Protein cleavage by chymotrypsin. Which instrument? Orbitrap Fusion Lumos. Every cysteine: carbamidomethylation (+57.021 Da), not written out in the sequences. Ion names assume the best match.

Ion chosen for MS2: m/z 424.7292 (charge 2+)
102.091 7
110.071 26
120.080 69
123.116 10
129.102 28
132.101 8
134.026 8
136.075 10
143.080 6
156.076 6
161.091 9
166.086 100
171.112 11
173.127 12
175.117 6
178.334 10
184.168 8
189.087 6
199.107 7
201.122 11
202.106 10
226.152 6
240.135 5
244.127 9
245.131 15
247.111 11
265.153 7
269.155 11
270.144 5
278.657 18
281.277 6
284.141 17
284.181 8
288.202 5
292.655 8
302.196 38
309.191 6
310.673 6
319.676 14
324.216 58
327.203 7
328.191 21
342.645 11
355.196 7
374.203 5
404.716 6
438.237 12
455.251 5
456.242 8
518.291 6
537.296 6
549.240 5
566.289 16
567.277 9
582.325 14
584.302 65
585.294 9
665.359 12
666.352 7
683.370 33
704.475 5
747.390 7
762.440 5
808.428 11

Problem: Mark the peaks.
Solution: 166.09: y1+, 265.15: y2+, 374.20: y6++, 199.11: b2+, 327.20: b3+, 456.24: b4+, 584.30: b5+, 292.66: b5++, 683.37: b6+, 309.19: b3-H2O+, 438.24: b4-H2O+, 566.29: b5-H2O+, 567.28: b5-NH3+, 284.14: b5-NH3++, 665.36: b6-H2O+, 171.11: a2+, 355.20: internal PKE, 582.33: internal PKEQV, 120.08: Imm-F

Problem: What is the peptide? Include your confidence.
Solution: TPKEQVF (prob. 99%)